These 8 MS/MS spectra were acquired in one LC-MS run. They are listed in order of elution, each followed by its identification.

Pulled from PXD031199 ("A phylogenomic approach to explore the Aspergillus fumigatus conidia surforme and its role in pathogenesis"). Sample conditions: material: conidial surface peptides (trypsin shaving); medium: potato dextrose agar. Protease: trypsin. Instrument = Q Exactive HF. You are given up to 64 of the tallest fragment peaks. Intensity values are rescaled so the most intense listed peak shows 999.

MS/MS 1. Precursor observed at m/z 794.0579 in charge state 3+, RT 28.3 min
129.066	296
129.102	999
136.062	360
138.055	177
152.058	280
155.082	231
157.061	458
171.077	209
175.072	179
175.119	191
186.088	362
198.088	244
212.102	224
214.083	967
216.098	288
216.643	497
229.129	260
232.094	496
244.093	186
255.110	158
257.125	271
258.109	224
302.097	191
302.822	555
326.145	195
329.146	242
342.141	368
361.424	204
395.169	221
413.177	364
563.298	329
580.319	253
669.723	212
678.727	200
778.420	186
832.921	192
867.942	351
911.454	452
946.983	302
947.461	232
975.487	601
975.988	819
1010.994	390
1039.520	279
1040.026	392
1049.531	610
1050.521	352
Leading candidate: SSGAGAGASATGSVNRPSSPTPPGGPR (prob. 90%)
PTMs: none
Molecular formula: C96H158N34O37
Calculated monoisotopic mass: 2379.1527 Da
Assigned peaks:
mz,ion
175.119,y(1) +R
580.319,y(6)
778.420,y(8) +PT
1049.531,y(11) +PSS
867.942,y(18) 2+
911.454,y(19) 2+ +S
946.983,y(20) 2+ +A
975.487,y(21) 2+ +G
1010.994,y(22) 2+ +A
1039.520,y(23) 2+ +G
175.072,b(2) +SS
232.094,b(3) +G
563.298,y(6)-NH3
157.061,b(2)-H2O
214.083,b(3)-H2O
342.141,b(5)-H2O
413.177,b(6)-H2O
129.066,int. GA
155.082,int. PG
186.088,int. GAG
198.088,int. SGA-H2O
212.102,int. PGG
216.098,int. SGA
257.125,int. GAGA
975.988,y(21) 2+ 13C
1040.026,y(23) 2+ 13C

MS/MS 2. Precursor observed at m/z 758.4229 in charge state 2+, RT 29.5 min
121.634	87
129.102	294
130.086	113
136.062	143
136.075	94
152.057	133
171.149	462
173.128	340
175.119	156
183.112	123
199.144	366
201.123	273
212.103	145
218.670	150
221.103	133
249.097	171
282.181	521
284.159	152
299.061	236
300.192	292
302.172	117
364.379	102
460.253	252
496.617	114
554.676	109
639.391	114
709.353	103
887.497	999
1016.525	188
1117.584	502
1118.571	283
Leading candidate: VVTVTEPTTKPTSR (prob. 99%)
PTMs: none
Molecular formula: C65H114N18O23
Calculated monoisotopic mass: 1514.8304 Da
Assigned peaks:
mz,ion
175.119,y(1) +R
460.253,y(4) +PTS
887.497,y(8)
1016.525,y(9) +E
1117.584,y(10) +T
199.144,b(2) +VV
300.192,b(3) +T
282.181,b(3)-H2O
171.149,a(2)
173.128,int. VT-CO
183.112,int. VT-H2O
201.123,int. VT
284.159,int. TVT-H2O
302.172,int. TVT

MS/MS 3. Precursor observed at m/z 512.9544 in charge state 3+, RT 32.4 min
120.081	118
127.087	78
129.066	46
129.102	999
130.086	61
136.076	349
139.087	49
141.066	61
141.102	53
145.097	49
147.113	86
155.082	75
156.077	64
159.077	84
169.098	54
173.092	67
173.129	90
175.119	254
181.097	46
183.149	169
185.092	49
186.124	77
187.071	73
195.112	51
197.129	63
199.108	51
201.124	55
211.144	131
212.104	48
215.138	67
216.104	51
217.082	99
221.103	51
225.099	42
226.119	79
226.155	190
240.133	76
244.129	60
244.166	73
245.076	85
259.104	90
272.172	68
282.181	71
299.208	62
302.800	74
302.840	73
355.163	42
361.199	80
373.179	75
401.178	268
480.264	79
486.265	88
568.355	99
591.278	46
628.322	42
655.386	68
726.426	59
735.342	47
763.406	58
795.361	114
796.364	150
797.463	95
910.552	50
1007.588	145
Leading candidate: ATSGNVPLAASPAKPR (prob. 99%)
PTMs: none
Molecular formula: C66H113N21O21
Calculated monoisotopic mass: 1535.8420 Da
Assigned peaks:
mz,ion
175.119,y(1) +R
272.172,y(2) +P
568.355,y(5) +PAK
655.386,y(6) +S
726.426,y(7) +A
797.463,y(8) +A
910.552,y(9) +L
1007.588,y(10) +P
173.092,b(2) +AT
155.082,b(2)-H2O
145.097,a(2)

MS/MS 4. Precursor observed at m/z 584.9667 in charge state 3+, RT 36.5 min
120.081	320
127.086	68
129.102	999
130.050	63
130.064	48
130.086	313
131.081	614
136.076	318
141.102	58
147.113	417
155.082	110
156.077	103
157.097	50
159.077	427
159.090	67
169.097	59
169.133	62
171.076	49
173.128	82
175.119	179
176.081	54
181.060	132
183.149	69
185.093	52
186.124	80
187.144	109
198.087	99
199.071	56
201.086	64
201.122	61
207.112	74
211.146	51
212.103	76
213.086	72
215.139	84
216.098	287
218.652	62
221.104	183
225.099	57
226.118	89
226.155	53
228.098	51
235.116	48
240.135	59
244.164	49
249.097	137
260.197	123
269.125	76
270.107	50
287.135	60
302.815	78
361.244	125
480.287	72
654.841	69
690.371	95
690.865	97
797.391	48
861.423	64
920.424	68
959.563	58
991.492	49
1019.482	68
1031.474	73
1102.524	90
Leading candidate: SASQASFDSGRQAVTIK (prob. 90%)
PTMs: none
Molecular formula: C73H121N23O27
Calculated monoisotopic mass: 1751.8802 Da
Assigned peaks:
mz,ion
147.113,y(1) +K
260.197,y(2) +I
361.244,y(3) +T
959.563,y(9)
480.287,y(9) 2+
690.371,y(13) 2+
159.077,b(2) +SA
129.102,y(1)-H2O
130.086,y(1)-NH3
228.098,b(3)-H2O
131.081,a(2)
269.125,int. ASQ-H2O
287.135,int. ASQ
120.081,imm F

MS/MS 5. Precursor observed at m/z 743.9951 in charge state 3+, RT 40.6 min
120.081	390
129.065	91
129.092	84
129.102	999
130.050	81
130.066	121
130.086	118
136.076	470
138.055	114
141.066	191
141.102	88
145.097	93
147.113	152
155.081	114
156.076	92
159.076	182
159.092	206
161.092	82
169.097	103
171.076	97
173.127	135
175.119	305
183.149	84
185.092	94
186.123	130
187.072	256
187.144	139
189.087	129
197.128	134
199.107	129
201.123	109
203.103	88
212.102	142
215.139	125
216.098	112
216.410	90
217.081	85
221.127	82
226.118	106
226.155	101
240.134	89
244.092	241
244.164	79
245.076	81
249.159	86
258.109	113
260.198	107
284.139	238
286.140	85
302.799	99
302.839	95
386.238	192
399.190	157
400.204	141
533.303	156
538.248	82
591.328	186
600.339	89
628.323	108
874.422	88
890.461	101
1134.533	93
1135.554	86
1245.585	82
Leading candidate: ADTSDQTTFEDEGEIGQMKK (prob. 90%)
PTMs: none
Molecular formula: C91H144N24O39S
Calculated monoisotopic mass: 2228.9743 Da
Assigned peaks:
mz,ion
147.113,y(1) +K
591.328,y(5)
890.461,y(8) +GEI
1134.533,y(10) +DE
187.072,b(2) +AD
129.102,y(1)-H2O
130.086,y(1)-NH3
1245.585,y(11)-H2O
159.076,a(2)
120.081,imm F

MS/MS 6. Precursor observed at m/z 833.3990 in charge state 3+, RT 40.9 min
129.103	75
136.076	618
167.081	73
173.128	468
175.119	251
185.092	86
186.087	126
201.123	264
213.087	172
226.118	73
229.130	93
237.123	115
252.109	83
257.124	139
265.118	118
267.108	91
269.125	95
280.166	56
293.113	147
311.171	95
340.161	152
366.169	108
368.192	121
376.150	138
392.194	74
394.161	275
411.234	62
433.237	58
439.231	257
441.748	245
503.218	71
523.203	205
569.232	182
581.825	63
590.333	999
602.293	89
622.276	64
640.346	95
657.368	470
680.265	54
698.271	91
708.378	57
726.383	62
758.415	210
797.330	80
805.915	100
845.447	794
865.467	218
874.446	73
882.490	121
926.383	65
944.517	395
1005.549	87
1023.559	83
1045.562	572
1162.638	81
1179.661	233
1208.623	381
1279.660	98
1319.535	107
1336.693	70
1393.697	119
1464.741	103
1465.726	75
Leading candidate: (ac)-STYEVEHNTTDPSIPQQPTRR (prob. 90%)
PTMs: acetylation on the N-terminus
Molecular formula: C105H164N32O39
Calculated monoisotopic mass: 2497.1833 Da
Assigned peaks:
mz,ion
175.119,y(1) +R
882.490,y(7)
441.748,y(7) 2+
1179.661,y(10) +PSI
590.333,y(10) 2+
805.915,y(14) 2+
874.446,y(15) 2+ +H
394.161,b(3) +(ac)-STY
523.203,b(4) +E
622.276,b(5) +V
1319.535,b(11)
640.346,y(5)-NH3
865.467,y(7)-NH3
433.237,y(7)-NH3 2+
1162.638,y(10)-NH3
581.825,y(10)-NH3 2+
213.087,b(2)-H2O
376.150,b(3)-H2O
366.169,a(3)
167.081,int. PS-H2O
185.092,int. PS
226.118,int. PQ
229.130,int. QQ-CO
237.123,int. TY-CO
252.109,int. HN
257.124,int. QQ
265.118,int. TY
267.108,int. EH
293.113,int. YE
708.378,int. PQQPTR
136.076,imm Y
Apparently also in the isolation window: TVAGGAYTVSTPAAAATR (2+, m/z 832.93): b(2) 201.123, y(7) 657.368, y(8) 758.415, y(9) 845.447, y(10) 944.517, y(11) 1045.562, y(12) 1208.623, y(13) 1279.660, y(14) 1336.693, y(15) 1393.697, y(16) 1464.741

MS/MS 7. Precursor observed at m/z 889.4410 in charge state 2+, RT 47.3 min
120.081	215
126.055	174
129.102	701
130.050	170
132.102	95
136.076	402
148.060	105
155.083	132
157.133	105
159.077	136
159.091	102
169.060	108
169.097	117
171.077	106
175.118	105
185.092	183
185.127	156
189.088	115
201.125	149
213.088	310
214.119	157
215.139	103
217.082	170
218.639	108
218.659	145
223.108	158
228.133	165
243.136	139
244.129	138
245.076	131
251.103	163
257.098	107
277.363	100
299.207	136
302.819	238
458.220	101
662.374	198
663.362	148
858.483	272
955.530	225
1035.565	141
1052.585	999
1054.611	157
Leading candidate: SYTSASEPPPVPYINR (prob. 90%)
PTMs: none
Molecular formula: C80H120N20O26
Calculated monoisotopic mass: 1776.8683 Da
Assigned peaks:
mz,ion
175.118,y(1) +R
662.374,y(5)
858.483,y(7) +PV
955.530,y(8) +P
1052.585,y(9) +P
251.103,b(2) +SY
1035.565,y(9)-NH3
223.108,a(2)
136.076,imm Y

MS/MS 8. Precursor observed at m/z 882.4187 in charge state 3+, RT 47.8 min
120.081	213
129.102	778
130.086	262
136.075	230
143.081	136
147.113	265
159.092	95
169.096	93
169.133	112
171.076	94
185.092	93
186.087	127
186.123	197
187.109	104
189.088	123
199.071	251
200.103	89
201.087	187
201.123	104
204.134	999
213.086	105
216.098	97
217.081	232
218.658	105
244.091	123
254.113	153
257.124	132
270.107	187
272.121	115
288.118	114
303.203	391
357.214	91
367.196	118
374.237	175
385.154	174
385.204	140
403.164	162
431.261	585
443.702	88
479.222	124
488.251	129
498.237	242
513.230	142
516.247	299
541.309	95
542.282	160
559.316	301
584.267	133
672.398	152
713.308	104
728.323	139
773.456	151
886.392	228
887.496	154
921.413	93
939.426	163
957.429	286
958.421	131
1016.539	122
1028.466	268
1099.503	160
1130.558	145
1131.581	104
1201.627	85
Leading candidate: MPSSLPDTGAAAESEANENTLQGAVGK (prob. 99%)
PTMs: none
Molecular formula: C108H177N31O44S
Calculated monoisotopic mass: 2644.2286 Da
Assigned peaks:
mz,ion
147.113,y(1) +K
204.134,y(2) +G
303.203,y(3) +V
374.237,y(4) +A
431.261,y(5) +G
559.316,y(6) +Q
672.398,y(7) +L
773.456,y(8) +T
887.496,y(9) +N
1016.539,y(10) +E
1130.558,y(11) +N
1201.627,y(12) +A
403.164,b(4)
516.247,b(5) +L
728.323,b(7) +PD
886.392,b(9) +TG
957.429,b(10) +A
1028.466,b(11) +A
1099.503,b(12) +A
129.102,y(1)-H2O
130.086,y(1)-NH3
186.123,y(2)-H2O
187.109,y(2)-NH3
357.214,y(4)-NH3
385.154,b(4)-H2O
498.237,b(5)-H2O
939.426,b(10)-H2O
488.251,a(5)
143.081,int. AA
185.092,int. PS
186.087,int. AN
189.088,int. DT-CO
199.071,int. DT-H2O
200.103,int. GAA
201.087,int. AE
201.123,int. SL
213.086,int. PD
216.098,int. NT
217.081,int. DT
244.091,int. NE
254.113,int. PSS-H2O
257.124,int. QGA
270.107,int. AES-H2O
272.121,int. PSS
288.118,int. AES
385.204,int. PSSL
513.230,int. PDTGAA